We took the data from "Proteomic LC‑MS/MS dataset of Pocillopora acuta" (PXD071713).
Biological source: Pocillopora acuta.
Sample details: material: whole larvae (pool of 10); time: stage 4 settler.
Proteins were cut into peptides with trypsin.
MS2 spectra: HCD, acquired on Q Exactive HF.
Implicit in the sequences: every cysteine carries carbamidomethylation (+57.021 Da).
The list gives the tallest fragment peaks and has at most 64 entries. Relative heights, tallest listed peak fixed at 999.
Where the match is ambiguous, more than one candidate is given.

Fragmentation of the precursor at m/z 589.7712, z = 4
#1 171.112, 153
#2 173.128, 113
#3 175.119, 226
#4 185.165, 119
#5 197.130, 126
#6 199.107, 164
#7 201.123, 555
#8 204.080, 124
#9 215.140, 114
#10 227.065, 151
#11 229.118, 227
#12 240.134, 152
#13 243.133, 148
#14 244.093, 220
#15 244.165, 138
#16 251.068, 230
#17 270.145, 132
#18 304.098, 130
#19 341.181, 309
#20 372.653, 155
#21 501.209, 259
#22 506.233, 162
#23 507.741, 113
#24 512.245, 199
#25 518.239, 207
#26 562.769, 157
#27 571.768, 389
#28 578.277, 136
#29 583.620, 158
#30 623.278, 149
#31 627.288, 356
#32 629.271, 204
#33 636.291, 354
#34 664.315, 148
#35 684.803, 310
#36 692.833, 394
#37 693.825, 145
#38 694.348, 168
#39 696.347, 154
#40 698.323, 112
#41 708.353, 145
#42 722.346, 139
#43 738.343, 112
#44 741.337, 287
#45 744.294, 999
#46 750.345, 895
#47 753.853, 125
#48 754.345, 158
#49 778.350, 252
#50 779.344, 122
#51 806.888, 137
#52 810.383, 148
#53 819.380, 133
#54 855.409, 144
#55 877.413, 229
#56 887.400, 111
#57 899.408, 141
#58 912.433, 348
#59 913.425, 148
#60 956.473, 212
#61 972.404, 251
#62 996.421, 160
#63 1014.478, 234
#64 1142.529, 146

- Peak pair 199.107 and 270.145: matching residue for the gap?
  That is a gap of 71.038, so it matches alanine (A) (residue mass 71.037).

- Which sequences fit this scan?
  TPAACQDIDLEGAHVHEHGGEL [0.99]

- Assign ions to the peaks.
  y5 at 512.245, y7 at 778.350, y8 at 877.413, y9 at 1014.478, y9²⁺ at 507.741, y11 at 1142.529, y11²⁺ at 571.768, y12²⁺ at 636.291, y13²⁺ at 692.833, y14²⁺ at 750.345, y15²⁺ at 806.888, b2 at 199.107, b3 at 270.145, b4 at 341.181, b5 at 501.209, b6 at 629.271, b7 at 744.294, b9 at 972.404, y2-H2O at 243.133, y6-H2O at 623.278, y11-H2O²⁺ at 562.769, y12-H2O²⁺ at 627.288, y14-H2O²⁺ at 741.337, a2 at 171.112, int DI-CO at 201.123, int DI at 229.118, int PAA at 240.134, int QD at 244.093